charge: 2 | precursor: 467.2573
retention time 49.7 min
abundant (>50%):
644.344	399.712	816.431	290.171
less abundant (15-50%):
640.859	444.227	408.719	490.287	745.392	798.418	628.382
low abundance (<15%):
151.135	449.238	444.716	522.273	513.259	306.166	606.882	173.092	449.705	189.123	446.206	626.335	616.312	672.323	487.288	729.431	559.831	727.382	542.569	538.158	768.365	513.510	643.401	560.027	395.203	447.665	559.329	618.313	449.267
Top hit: MIAQTVTAV (very strong, 99%)
Modifications: none
Formula: C40H72N10O13S
Calculated mass: 932.5001 Da
Precursor error: -0.1 ppm
Bonds covered: 4 of 8
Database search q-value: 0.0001
Precursor neutral mass: 932.500 Da
Order not shown by the fragments: M1-Q4, T5-V6
Matched peaks: 644.34 is b6+, 816.43 is b8+, 290.17 is y3+, 444.23 is b4+, 490.29 is y5+, 745.39 is b7+, 798.42 is b8-H2O+, 173.09 is internal-TA, 189.12 is y2+, 626.34 is b6-H2O+, 727.38 is b7-H2O+

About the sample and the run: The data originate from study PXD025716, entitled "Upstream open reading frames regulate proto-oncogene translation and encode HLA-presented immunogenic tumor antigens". Species of origin: Homo sapiens. Immunopeptidome study searching for HLA class I ligands derived from upstream open reading frames (uORFs) in malignant and benign tissues to find tumor-associated antigens. This deposit holds only benign CD34-enriched hematopoietic progenitor cells from five donors, each measured in 3 to 5 technical replicate injections. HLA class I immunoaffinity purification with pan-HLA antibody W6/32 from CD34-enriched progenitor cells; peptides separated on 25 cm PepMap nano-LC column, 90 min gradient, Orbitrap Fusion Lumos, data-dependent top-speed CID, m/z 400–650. Sample conditions: material: CD34-enriched hematopoietic progenitor cells from mobilized blood; clinical group: benign (no hematological malignancy); extract: HLA class I peptides (W6/32 immunoaffinity); method: nano-LC-MS/MS, Orbitrap Fusion Lumos, CID, positive. Was there a digestion step? No, the peptides were measured without protease treatment. The method of fragmentation was CID.